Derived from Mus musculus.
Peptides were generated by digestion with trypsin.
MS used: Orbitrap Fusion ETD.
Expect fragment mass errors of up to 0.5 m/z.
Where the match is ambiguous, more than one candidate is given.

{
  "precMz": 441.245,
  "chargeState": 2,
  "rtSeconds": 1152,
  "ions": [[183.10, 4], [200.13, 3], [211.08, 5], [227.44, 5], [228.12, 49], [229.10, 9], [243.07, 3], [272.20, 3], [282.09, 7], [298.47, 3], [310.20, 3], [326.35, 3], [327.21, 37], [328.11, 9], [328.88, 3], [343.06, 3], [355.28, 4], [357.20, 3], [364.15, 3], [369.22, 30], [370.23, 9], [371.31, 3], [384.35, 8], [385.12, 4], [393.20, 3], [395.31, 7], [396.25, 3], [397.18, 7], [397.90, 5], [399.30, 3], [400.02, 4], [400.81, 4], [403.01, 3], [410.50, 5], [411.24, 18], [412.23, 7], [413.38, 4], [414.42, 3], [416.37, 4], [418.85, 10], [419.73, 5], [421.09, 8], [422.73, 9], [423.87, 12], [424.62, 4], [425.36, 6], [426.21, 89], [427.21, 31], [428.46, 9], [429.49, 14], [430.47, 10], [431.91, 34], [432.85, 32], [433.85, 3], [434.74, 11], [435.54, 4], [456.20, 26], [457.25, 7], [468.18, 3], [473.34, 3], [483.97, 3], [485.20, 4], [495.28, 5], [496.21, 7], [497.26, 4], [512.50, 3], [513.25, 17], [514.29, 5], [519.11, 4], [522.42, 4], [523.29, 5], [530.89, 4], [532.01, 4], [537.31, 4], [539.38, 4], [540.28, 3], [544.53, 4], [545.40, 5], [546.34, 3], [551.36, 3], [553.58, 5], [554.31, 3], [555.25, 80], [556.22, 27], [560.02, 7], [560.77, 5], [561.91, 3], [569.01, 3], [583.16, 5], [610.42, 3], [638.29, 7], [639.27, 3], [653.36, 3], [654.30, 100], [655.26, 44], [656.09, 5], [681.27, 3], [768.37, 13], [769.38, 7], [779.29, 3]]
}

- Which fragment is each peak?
  272.20 -> y2 | 369.22 -> y3 | 426.21 -> y4 | 555.25 -> y5 | 654.30 -> y6 | 768.37 -> y7 | 228.12 -> b2 | 327.21 -> b3 | 456.20 -> b4 | 513.25 -> b5 | 211.08 -> b2-17 | 310.20 -> b3-17 | 495.28 -> b5-18 | 496.21 -> b5-17 | 200.13 -> a2 | 431.91 -> p-18(2+) | 370.23 -> y3 isotope | 427.21 -> y4 isotope | 457.25 -> b4 isotope | 514.29 -> b5 isotope | 556.22 -> y5 isotope | 655.26 -> y6 isotope | 769.38 -> y7 isotope

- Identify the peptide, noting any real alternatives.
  {"INVEGPPR": 0.99}